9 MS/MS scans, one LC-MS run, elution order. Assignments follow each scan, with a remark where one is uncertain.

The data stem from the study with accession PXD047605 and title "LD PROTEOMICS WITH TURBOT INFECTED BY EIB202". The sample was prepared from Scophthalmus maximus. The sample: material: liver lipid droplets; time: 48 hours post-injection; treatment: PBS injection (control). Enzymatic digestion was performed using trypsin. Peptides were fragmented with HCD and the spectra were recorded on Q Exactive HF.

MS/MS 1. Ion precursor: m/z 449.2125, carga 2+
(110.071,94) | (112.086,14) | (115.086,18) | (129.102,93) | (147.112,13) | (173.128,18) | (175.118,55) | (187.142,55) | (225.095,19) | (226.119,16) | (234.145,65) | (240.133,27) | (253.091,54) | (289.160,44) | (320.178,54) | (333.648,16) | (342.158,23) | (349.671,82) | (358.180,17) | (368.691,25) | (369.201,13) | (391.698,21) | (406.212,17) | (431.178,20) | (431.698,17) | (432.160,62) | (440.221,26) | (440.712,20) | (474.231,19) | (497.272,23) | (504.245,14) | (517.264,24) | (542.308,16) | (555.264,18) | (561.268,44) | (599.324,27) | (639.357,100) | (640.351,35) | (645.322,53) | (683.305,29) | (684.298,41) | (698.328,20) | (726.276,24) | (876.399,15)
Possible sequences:
#1 DHQLDNR, probability 80%
Precursor neutral mass: 896.410 Da
Peaks accounted for:
(110.071,94) [imm H] | (112.086,14) [imm R-NH3] | (115.086,18) [unknown] | (129.102,93) [unknown] | (147.112,13) [unknown] | (173.128,18) [unknown] | (175.118,55) [y(1)] | (187.142,55) [unknown] | (225.095,19) [a(2)] | (226.119,16) [unknown] | (234.145,65) [unknown] | (240.133,27) [unknown] | (253.091,54) [b(2)] | (289.160,44) [y(2)] | (320.178,54) [unknown] | (333.648,16) [unknown] | (342.158,23) [unknown] | (349.671,82) [unknown] | (358.180,17) [unknown] | (368.691,25) [unknown] | (369.201,13) [unknown] | (391.698,21) [y(6)²⁺] | (406.212,17) [unknown] | (431.178,20) [unknown] | (431.698,17) [unknown] | (432.160,62) [unknown] | (440.221,26) [unknown] | (440.712,20) [unknown] | (474.231,19) [unknown] | (497.272,23) [unknown] | (504.245,14) [unknown] | (517.264,24) [y(4)] | (542.308,16) [unknown] | (555.264,18) [unknown] | (561.268,44) [unknown] | (599.324,27) [unknown] | (639.357,100) [unknown] | (640.351,35) [unknown] | (645.322,53) [y(5)] | (683.305,29) [unknown] | (684.298,41) [unknown] | (698.328,20) [unknown] | (726.276,24) [unknown] | (876.399,15) [unknown]

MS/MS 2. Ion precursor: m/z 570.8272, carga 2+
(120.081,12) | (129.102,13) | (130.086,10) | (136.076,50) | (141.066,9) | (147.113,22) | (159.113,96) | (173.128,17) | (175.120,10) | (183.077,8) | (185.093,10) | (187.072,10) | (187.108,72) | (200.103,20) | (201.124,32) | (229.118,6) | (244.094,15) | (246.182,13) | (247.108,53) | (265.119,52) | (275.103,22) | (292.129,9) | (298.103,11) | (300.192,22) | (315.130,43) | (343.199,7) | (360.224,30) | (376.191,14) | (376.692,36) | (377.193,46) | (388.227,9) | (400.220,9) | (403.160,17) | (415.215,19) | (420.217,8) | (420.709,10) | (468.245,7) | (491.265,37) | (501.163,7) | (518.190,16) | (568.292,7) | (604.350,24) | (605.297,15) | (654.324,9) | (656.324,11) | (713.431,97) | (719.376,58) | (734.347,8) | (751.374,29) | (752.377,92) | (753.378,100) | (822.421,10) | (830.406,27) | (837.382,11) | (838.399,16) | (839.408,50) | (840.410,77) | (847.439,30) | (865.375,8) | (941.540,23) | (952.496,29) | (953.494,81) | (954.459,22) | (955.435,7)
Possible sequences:
#1 AQDIPLGATVR, probability 40%
Precursor neutral mass: 1139.640 Da
Peaks accounted for:
(120.081,12) [unknown] | (129.102,13) [unknown] | (130.086,10) [unknown] | (136.076,50) [unknown] | (141.066,9) [unknown] | (147.113,22) [unknown] | (159.113,96) [unknown] | (173.128,17) [unknown] | (175.120,10) [y(1)] | (183.077,8) [b(2)-NH3] | (185.093,10) [unknown] | (187.072,10) [unknown] | (187.108,72) [unknown] | (200.103,20) [b(2)] | (201.124,32) [unknown] | (229.118,6) [unknown] | (244.094,15) [unknown] | (246.182,13) [unknown] | (247.108,53) [unknown] | (265.119,52) [unknown] | (275.103,22) [unknown] | (292.129,9) [unknown] | (298.103,11) [b(3)-NH3] | (300.192,22) [unknown] | (315.130,43) [b(3)] | (343.199,7) [unknown] | (360.224,30) [unknown] | (376.191,14) [unknown] | (376.692,36) [unknown] | (377.193,46) [unknown] | (388.227,9) [unknown] | (400.220,9) [unknown] | (403.160,17) [unknown] | (415.215,19) [unknown] | (420.217,8) [unknown] | (420.709,10) [unknown] | (468.245,7) [unknown] | (491.265,37) [unknown] | (501.163,7) [unknown] | (518.190,16) [unknown] | (568.292,7) [unknown] | (604.350,24) [unknown] | (605.297,15) [unknown] | (654.324,9) [unknown] | (656.324,11) [unknown] | (713.431,97) [y(7)] | (719.376,58) [unknown] | (734.347,8) [unknown] | (751.374,29) [unknown] | (752.377,92) [unknown] | (753.378,100) [unknown] | (822.421,10) [unknown] | (830.406,27) [unknown] | (837.382,11) [unknown] | (838.399,16) [unknown] | (839.408,50) [unknown] | (840.410,77) [unknown] | (847.439,30) [unknown] | (865.375,8) [unknown] | (941.540,23) [y(9)] | (952.496,29) [unknown] | (953.494,81) [unknown] | (954.459,22) [unknown] | (955.435,7) [unknown]
Likely interfering peptide: EYQDLMNVK (2+), giving 147.113 y(1), 246.182 y(2), 360.224 y(3), 491.265 y(4), 604.350 y(5), 719.376 y(6), 847.439 y(7)

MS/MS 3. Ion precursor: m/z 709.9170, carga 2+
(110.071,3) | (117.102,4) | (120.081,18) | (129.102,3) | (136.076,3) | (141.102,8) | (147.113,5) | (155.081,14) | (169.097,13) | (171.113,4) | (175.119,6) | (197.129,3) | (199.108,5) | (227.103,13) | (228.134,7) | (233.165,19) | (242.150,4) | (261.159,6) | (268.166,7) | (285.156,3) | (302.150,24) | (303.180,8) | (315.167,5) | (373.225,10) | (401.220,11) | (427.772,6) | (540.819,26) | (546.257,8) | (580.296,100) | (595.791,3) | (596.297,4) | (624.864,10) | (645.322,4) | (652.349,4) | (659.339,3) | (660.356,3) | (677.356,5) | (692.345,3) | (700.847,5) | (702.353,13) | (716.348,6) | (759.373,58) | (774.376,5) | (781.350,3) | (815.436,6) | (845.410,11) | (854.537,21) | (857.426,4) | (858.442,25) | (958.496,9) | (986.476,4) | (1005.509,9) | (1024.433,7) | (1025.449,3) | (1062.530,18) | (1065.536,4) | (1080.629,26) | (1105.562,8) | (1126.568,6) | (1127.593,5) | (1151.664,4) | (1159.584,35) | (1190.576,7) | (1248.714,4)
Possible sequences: unknown
Precursor neutral mass: 1417.819 Da
Seems to contain ions of: FIPGFVGGVQDGAR (2+), giving 175.119 y(1), 261.159 b(2), 303.180 y(3), 702.353 y(7), 759.373 y(8), 858.442 y(9), 1005.509 y(10), 1062.530 y(11), 1159.584 y(12)

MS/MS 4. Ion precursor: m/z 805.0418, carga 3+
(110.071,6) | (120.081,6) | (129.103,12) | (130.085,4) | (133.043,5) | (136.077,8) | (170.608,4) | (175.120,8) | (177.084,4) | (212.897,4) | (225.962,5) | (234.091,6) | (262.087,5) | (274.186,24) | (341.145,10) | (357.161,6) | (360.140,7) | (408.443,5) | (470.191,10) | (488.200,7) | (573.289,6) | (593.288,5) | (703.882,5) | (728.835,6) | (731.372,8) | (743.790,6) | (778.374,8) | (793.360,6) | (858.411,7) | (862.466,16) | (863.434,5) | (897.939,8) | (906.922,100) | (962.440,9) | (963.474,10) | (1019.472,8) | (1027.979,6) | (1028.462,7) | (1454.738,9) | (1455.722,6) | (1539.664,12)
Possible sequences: unidentified
Precursor neutral mass: 2412.104 Da

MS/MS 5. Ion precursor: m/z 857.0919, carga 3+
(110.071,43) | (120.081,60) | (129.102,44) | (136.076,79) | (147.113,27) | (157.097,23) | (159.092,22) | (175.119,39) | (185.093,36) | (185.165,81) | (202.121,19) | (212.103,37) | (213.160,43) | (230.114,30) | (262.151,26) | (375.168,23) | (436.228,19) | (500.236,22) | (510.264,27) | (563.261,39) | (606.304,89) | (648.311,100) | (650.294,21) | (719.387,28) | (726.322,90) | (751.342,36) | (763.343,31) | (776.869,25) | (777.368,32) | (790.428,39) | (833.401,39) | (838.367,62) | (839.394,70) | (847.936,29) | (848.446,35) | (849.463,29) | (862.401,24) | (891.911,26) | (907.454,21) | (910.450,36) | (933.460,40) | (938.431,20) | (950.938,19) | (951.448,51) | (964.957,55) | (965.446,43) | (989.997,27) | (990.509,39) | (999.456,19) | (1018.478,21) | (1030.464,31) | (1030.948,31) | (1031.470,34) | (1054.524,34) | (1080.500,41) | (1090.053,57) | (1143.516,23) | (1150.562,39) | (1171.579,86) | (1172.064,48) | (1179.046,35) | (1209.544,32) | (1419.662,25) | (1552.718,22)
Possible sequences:
#1 VIGC[Carbamidomethyl]IGQHVGEPIEELSTSWDSR, probability 90%
Source protein: WD repeat-containing protein 55 (wdr55, A0A2U9B062)
Position in protein: 317-339
Precursor neutral mass: 2568.254 Da
Peaks accounted for:
(110.071,43) [imm H] | (120.081,60) [unknown] | (129.102,44) [unknown] | (136.076,79) [unknown] | (147.113,27) [unknown] | (157.097,23) [unknown] | (159.092,22) [imm W] | (175.119,39) [y(1)] | (185.093,36) [unknown] | (185.165,81) [a(2)] | (202.121,19) [unknown] | (212.103,37) [unknown] | (213.160,43) [b(2)] | (230.114,30) [unknown] | (262.151,26) [y(2)] | (375.168,23) [internal-TSW] | (436.228,19) [internal-IGQH] | (500.236,22) [unknown] | (510.264,27) [unknown] | (563.261,39) [y(4)] | (606.304,89) [unknown] | (648.311,100) [unknown] | (650.294,21) [y(5)] | (719.387,28) [unknown] | (726.322,90) [unknown] | (751.342,36) [y(6)] | (763.343,31) [unknown] | (776.869,25) [unknown] | (777.368,32) [unknown] | (790.428,39) [unknown] | (833.401,39) [unknown] | (838.367,62) [y(7)] | (839.394,70) [unknown] | (847.936,29) [unknown] | (848.446,35) [unknown] | (849.463,29) [unknown] | (862.401,24) [unknown] | (891.911,26) [unknown] | (907.454,21) [unknown] | (910.450,36) [unknown] | (933.460,40) [y(8)-H2O] | (938.431,20) [unknown] | (950.938,19) [unknown] | (951.448,51) [y(8)] | (964.957,55) [unknown] | (965.446,43) [unknown] | (989.997,27) [unknown] | (990.509,39) [unknown] | (999.456,19) [unknown] | (1018.478,21) [unknown] | (1030.464,31) [unknown] | (1030.948,31) [unknown] | (1031.470,34) [unknown] | (1054.524,34) [unknown] | (1080.500,41) [y(9)] | (1090.053,57) [unknown] | (1143.516,23) [unknown] | (1150.562,39) [b(11)] | (1171.579,86) [unknown] | (1172.064,48) [unknown] | (1179.046,35) [y(21)²⁺] | (1209.544,32) [y(10)] | (1419.662,25) [y(12)] | (1552.718,22) [unknown]

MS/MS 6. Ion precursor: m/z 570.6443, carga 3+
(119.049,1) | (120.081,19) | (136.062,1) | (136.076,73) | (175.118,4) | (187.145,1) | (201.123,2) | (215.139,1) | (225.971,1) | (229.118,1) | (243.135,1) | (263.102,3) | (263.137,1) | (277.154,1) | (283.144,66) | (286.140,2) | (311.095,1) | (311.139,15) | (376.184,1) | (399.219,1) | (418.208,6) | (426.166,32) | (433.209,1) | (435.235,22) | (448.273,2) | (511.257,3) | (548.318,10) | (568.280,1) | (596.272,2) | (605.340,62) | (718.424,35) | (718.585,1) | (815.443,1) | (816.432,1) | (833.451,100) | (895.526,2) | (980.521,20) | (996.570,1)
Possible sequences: none found
Precursor neutral mass: 1708.911 Da

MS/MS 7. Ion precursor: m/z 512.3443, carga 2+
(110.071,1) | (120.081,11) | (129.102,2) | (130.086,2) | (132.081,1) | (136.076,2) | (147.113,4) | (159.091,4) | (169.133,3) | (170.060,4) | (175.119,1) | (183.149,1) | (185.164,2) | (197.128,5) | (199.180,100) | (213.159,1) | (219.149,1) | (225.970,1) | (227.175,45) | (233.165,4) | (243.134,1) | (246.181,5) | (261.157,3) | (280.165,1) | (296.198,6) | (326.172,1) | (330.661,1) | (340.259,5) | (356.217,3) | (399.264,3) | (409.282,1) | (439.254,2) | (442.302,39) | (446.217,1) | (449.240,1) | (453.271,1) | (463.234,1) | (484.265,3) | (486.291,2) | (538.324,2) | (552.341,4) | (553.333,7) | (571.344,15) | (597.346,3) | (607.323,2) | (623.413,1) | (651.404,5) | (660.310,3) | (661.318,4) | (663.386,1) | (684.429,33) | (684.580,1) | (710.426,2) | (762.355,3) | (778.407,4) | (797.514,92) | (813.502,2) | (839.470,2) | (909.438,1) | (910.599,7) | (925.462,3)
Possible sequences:
#1 LILLEPVVK, probability 98%
Source protein: Uncharacterized protein (F2P81_023971, A0A2U9CKW0)
Position in protein: 286-294
Precursor neutral mass: 1022.674 Da
Peaks accounted for:
(110.071,1) [unknown] | (120.081,11) [unknown] | (129.102,2) [y(1)-H2O] | (130.086,2) [y(1)-NH3] | (132.081,1) [unknown] | (136.076,2) [unknown] | (147.113,4) [y(1)] | (159.091,4) [unknown] | (169.133,3) [internal-PV-CO] | (170.060,4) [unknown] | (175.119,1) [unknown] | (183.149,1) [unknown] | (185.164,2) [unknown] | (197.128,5) [internal-PV] | (199.180,100) [a(2)] | (213.159,1) [unknown] | (219.149,1) [unknown] | (225.970,1) [unknown] | (227.175,45) [b(2)] | (233.165,4) [unknown] | (243.134,1) [internal-LE] | (246.181,5) [y(2)] | (261.157,3) [unknown] | (280.165,1) [unknown] | (296.198,6) [internal-PVV] | (326.172,1) [internal-EPV] | (330.661,1) [unknown] | (340.259,5) [b(3)] | (356.217,3) [internal-LLE] | (399.264,3) [y(7)²⁺] | (409.282,1) [unknown] | (439.254,2) [internal-LEPV] | (442.302,39) [y(4)] | (446.217,1) [unknown] | (449.240,1) [unknown] | (453.271,1) [internal-LLEP] | (463.234,1) [unknown] | (484.265,3) [unknown] | (486.291,2) [unknown] | (538.324,2) [unknown] | (552.341,4) [unknown] | (553.333,7) [y(5)-H2O] | (571.344,15) [y(5)] | (597.346,3) [unknown] | (607.323,2) [unknown] | (623.413,1) [unknown] | (651.404,5) [unknown] | (660.310,3) [unknown] | (661.318,4) [unknown] | (663.386,1) [unknown] | (684.429,33) [y(6)] | (684.580,1) [unknown] | (710.426,2) [unknown] | (762.355,3) [unknown] | (778.407,4) [unknown] | (797.514,92) [y(7)] | (813.502,2) [unknown] | (839.470,2) [unknown] | (909.438,1) [unknown] | (910.599,7) [y(8)] | (925.462,3) [unknown]

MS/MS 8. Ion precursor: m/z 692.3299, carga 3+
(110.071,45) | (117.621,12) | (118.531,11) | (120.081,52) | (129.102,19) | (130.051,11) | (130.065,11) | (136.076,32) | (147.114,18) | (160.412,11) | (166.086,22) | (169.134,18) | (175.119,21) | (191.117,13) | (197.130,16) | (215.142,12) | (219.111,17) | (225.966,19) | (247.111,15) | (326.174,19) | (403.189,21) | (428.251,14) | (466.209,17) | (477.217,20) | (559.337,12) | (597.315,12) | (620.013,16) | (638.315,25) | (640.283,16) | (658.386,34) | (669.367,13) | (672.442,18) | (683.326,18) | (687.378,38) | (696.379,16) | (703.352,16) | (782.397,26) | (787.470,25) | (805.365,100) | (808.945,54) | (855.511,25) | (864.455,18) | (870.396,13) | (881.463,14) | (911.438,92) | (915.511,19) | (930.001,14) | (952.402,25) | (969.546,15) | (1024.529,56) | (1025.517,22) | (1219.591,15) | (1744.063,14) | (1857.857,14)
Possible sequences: none found
Precursor neutral mass: 2073.968 Da

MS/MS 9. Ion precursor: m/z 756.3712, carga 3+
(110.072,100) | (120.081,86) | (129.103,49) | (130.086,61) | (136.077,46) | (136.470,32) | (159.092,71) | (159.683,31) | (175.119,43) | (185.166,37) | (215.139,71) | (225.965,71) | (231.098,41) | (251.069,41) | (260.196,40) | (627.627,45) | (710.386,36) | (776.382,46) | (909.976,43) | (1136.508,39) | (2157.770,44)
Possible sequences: no reliable match
Precursor neutral mass: 2266.092 Da